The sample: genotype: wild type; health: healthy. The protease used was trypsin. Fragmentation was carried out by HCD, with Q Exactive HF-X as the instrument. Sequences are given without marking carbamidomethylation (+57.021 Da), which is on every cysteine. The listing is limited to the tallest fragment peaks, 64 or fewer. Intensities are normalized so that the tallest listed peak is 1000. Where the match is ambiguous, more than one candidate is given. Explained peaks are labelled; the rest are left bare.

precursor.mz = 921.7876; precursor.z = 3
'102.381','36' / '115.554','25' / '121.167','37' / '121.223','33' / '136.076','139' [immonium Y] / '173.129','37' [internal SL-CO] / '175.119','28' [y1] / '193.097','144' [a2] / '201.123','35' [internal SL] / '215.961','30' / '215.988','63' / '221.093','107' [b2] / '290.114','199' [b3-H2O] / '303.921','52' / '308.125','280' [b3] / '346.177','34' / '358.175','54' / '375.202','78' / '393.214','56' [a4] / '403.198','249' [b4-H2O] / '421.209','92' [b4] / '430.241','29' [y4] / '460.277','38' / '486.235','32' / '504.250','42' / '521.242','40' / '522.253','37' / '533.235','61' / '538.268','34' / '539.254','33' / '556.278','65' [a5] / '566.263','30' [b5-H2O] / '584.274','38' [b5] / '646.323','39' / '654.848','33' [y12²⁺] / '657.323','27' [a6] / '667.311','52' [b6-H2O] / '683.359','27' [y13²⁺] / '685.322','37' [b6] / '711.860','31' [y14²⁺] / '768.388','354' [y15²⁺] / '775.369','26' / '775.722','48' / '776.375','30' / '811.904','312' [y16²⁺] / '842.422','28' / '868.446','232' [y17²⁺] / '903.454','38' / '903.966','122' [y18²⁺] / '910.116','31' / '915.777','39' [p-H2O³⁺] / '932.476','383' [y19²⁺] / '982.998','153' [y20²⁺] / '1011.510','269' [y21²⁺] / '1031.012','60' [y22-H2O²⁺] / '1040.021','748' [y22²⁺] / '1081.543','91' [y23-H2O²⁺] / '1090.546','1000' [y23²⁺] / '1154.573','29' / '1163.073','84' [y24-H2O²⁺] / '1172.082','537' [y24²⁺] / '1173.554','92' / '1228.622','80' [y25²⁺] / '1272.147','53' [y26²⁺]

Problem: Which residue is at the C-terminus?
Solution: Residue: arginine (R).

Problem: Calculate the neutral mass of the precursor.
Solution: First m/z − 1.00728, then × 3: 2762.341 Da.

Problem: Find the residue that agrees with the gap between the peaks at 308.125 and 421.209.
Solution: The step is 113.084; leucine or isoleucine (L/I) has residue mass 113.084 and matches it.

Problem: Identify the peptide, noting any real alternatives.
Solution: GYSLYTGGTGALSP[+15.9949]GGPQAQNSPRPASR
Estimated probability: 0.90
Other candidates: -

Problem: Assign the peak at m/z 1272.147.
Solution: The identity of the m/z 1272.147 peak is y26²⁺: the last 26 residues (SLYTGGTGALSPGGPQAQNSPRPASR), charge 2+.

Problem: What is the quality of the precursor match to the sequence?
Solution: The error is +1.4 ppm, given a calculated m/z of 921.7863.

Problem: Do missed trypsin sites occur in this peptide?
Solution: Missed sites: 0.